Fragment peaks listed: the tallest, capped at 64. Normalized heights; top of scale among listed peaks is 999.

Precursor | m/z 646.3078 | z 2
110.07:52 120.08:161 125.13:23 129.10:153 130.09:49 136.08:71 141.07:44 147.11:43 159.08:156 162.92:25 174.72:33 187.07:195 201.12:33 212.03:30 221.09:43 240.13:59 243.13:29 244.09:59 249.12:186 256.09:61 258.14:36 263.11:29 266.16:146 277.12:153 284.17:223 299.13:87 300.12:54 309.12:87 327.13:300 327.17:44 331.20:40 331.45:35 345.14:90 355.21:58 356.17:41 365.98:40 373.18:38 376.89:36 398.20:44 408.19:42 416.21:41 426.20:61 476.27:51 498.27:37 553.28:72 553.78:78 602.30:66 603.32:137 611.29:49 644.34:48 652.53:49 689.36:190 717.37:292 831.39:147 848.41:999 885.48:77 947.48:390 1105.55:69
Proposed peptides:
- ADGTVMNTFAHK: high, 99%
Precursor mass error: -1.3 ppm
Protein: Heat shock protein beta-7 (HSPB7, Q9UBY9)
Location: 114-125
Observed mass: 1290.601 Da
Order taken from the database: A1-D2, T8-F9
Peaks accounted for:
H immonium: 110.07
F immonium: 120.08
y1-18: 129.10
y1-17: 130.09
y1: 147.11
a2: 159.08
b2: 187.07
internal TV: 201.12
internal GTV-18: 240.13
b3: 244.09
internal TF: 249.12
internal GTV: 258.14
y2-18: 266.16
y2: 284.17
b4-18: 327.13
b4: 345.14
y3: 355.21
internal FAH: 356.17
b5-18: 426.20
y10^2+: 553.28
y10^2+ isotope: 553.78
y5: 603.32
y6: 717.37
y7: 848.41
y8: 947.48
y10: 1105.55

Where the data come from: Taxon: Homo sapiens. MS2 fragmentation method: HCD.